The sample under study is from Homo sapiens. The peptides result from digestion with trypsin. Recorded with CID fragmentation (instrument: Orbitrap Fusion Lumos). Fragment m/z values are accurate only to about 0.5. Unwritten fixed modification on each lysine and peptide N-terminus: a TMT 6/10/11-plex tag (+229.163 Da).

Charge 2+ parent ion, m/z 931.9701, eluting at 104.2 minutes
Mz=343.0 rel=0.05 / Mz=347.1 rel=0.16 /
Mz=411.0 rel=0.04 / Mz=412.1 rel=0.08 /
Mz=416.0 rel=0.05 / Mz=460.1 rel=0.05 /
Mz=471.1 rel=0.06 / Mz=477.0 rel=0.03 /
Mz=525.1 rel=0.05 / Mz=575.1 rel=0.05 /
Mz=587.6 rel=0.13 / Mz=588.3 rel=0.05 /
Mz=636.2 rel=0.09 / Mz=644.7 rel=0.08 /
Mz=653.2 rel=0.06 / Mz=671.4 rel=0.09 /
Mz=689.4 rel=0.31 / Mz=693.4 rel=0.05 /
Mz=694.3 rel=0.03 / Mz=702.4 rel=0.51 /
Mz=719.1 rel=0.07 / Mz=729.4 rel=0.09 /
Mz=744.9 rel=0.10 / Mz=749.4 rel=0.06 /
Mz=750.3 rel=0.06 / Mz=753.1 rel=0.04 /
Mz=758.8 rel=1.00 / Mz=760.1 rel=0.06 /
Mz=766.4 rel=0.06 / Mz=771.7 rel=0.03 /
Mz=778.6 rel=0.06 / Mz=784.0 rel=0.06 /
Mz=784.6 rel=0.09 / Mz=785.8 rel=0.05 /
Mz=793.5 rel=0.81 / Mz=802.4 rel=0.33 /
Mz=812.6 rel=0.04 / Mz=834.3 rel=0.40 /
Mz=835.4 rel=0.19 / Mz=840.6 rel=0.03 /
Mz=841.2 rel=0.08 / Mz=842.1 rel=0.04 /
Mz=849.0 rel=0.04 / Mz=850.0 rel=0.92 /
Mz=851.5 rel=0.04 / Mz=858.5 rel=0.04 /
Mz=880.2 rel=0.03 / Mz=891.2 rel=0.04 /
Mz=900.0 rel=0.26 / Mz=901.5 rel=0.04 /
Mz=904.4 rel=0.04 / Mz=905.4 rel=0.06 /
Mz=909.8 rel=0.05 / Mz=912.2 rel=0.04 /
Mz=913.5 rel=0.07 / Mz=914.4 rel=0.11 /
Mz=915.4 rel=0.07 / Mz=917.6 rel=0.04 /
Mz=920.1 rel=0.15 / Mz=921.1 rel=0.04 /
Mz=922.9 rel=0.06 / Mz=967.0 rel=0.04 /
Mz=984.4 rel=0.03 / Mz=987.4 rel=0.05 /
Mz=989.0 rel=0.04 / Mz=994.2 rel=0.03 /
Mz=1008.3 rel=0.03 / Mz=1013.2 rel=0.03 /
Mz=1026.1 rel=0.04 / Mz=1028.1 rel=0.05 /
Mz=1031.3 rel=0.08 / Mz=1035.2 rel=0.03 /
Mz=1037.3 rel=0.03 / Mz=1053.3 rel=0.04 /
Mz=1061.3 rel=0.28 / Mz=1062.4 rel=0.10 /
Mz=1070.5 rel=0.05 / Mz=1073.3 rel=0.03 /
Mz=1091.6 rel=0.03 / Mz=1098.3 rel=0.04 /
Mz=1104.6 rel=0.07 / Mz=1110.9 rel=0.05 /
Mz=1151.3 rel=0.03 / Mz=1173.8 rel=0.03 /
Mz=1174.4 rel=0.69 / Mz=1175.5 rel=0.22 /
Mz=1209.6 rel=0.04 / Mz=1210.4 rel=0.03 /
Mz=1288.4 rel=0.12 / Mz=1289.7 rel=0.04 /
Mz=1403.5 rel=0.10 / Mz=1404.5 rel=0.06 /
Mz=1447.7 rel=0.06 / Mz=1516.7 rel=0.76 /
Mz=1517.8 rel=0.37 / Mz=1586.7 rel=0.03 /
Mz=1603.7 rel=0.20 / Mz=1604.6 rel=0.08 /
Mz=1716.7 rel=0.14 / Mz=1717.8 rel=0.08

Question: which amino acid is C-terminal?
Q, that is, glutamine.

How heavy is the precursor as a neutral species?
1861.926 Da, which is the difference m/z − 1.00728 multiplied by 2.

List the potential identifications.
WSTDDVQINDISLQ (99%)

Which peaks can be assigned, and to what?
347.1 is y(3) | 460.1 is y(4) | 575.1 is y(5) | 671.4 is y(6)-H2O | 689.4 is y(6) | 802.4 is y(7) | 834.3 is b(5) | 835.4 is b(5) 13C | 905.4 is a(6) | 1061.3 is b(7) | 1062.4 is b(7) 13C | 1174.4 is b(8) | 1175.5 is b(8) 13C | 1288.4 is b(9) | 1403.5 is b(10) | 1404.5 is b(10) 13C | 1447.7 is y(13) | 1516.7 is b(11) | 1517.8 is b(11) 13C | 1586.7 is b(12)-NH3 | 1603.7 is b(12) | 1604.6 is b(12) 13C | 1716.7 is b(13) | 1717.8 is b(13) 13C

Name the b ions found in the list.
b5, b7, b8, b9, b10, b11, b12 and b13.

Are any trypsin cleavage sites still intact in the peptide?
The peptide contains none.